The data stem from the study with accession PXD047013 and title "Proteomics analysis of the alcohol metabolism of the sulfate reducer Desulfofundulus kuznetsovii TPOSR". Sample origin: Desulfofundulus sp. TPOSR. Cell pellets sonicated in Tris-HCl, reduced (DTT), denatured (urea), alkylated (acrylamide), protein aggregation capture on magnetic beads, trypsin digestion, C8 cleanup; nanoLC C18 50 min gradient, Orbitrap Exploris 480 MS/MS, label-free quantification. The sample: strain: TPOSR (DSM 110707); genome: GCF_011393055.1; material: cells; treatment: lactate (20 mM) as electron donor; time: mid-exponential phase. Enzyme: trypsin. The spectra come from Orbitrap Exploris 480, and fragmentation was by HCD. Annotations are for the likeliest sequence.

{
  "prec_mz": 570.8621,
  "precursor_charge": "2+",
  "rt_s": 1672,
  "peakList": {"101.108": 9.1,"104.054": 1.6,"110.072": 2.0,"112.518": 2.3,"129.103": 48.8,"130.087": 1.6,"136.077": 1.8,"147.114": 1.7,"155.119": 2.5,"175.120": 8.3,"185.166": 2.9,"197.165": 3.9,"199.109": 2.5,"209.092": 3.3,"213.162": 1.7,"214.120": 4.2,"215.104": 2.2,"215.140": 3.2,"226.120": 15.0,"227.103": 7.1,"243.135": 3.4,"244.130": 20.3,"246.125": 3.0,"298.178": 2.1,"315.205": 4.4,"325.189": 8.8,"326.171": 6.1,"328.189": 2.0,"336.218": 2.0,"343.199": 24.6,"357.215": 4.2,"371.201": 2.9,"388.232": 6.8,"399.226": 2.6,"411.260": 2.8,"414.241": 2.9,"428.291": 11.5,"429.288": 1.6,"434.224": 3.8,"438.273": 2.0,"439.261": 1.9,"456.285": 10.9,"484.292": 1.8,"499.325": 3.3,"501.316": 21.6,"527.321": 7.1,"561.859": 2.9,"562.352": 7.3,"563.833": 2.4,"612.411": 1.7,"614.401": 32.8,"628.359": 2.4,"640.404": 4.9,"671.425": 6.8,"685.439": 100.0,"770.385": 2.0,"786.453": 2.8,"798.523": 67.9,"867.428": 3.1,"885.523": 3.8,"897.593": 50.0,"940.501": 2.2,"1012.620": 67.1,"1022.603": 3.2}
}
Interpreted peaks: y1 at 175.12; y3 at 388.23; y4 at 501.32; y5 at 614.40; y6 at 685.44; y7 at 798.52; y8 at 897.59; y9 at 1012.62; b2 at 244.13; b3 at 343.20; b4 at 456.29; b5 at 527.32; b6 at 640.40; y3-NH3 at 371.20; y4-NH3 at 484.29; b2-H2O at 226.12; b2-NH3 at 227.10; b3-H2O at 325.19; b3-NH3 at 326.17; b4-H2O at 438.27; b4-NH3 at 439.26; a1 at 101.11; a3 at 315.21; a4 at 428.29; a5 at 499.33; a6 at 612.41; precursor-H2O 2+ at 561.86; precursor-NH3 2+ at 562.35; VI-CO internal at 185.17; VI internal at 213.16; NV internal at 214.12; DV internal at 215.10; DVI internal at 328.19; DVIA internal at 399.23
What it could be:
  KDVIAILNVR (0.99)
Theoretical neutral mass: 1139.7026 Da
Mass error: +6.1 ppm
Cleavages seen: 8 of 9
Order taken from the database: N8-V9